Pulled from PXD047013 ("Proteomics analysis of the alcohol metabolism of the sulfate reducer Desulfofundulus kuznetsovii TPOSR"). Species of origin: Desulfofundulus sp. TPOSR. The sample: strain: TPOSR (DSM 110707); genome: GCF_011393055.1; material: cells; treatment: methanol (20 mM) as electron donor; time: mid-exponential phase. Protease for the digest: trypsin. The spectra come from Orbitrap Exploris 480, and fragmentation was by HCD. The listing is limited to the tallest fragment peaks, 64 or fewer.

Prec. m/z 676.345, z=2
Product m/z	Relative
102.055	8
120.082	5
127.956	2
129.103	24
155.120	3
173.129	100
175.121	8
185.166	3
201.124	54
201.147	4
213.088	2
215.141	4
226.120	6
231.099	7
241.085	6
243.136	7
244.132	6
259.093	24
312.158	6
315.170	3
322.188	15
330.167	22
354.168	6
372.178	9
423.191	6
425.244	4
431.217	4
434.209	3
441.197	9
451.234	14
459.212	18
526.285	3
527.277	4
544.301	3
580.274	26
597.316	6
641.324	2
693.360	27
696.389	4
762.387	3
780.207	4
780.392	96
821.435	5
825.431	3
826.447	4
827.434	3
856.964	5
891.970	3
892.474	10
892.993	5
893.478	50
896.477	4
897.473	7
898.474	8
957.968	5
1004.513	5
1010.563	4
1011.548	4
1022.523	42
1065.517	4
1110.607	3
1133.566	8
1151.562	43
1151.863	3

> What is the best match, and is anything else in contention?
SLEELSLEEFR
Estimated probability: 0.99

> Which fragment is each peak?
173.129 is a2 | 780.392 is y6 | 201.124 is b2 | 893.478 is y7 | 1151.562 is y9 | 1022.523 is y8 | 693.360 is y5 | 580.274 is y4 | 259.093 is internal EE | 330.167 is b3 | 459.212 is b4 | 322.188 is y2 | 451.234 is y3 | 441.197 is b4-H2O | 372.178 is internal LEE | 102.055 is immonium E | 1133.566 is y9-H2O | 175.121 is y1 | 243.136 is internal LE | 231.099 is internal EE-CO | 354.168 is internal LEE-H2O | 241.085 is internal EE-H2O | 312.158 is b3-H2O | 120.082 is immonium F | 1004.513 is y8-H2O | 431.217 is a4 | 215.141 is internal LE-CO | 434.209 is y3-NH3 | 762.387 is y6-H2O | 641.324 is b6-H2O

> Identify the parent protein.
Argininosuccinate lyase (argH, A0A1M6E606, Desulfofundulus thermosubterraneus), residues 401 to 411.